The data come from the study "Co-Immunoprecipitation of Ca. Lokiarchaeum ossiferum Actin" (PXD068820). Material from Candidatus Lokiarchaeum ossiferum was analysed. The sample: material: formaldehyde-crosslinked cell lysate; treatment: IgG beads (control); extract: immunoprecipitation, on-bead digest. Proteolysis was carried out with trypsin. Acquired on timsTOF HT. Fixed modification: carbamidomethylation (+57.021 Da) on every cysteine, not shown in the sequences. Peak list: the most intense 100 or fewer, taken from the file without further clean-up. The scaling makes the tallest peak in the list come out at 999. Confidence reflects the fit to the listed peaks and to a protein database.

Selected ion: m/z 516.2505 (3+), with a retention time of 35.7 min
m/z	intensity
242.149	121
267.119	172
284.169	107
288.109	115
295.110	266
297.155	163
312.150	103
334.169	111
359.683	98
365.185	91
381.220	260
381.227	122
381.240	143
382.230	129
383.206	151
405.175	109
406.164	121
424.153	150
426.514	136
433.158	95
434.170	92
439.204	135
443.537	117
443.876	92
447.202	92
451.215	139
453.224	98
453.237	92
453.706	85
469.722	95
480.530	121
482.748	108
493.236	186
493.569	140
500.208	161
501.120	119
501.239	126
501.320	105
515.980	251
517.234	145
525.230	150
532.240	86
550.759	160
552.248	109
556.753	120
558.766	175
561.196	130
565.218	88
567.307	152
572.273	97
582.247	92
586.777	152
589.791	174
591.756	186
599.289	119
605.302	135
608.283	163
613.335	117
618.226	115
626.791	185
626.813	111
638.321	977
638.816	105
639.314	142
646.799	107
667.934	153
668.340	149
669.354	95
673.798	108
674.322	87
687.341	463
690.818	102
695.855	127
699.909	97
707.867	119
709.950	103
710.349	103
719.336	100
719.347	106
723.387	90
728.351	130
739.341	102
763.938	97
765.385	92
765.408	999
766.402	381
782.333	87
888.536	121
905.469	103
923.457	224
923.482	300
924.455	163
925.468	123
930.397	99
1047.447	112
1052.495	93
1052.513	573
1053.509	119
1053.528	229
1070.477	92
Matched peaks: y2 at 284.169 | y3 at 381.227 | y4 at 567.307 | y5 at 668.340 | y6 at 765.408 | y6^2 at 383.206 | y8 at 923.482 | y9 at 1052.513 | y10^2 at 608.283 | b7 at 782.333 | y8-H2O at 905.469 | y8-H2O^2 at 453.237 | y10-H2O^2 at 599.289 | MYE internal at 424.153 | y9+i at 1053.509
Leading candidate: TVMYEGTPTWPHK
Probability correct: 99%
Precursor error: +0.7 ppm; Explained intensity: 22%; Bonds covered: 8 of 12; Source protein: Acetate--CoA ligase (NEF87_005086, A0ABY6HZQ2); Location: 340-352; Taxon: Candidatus Lokiarchaeum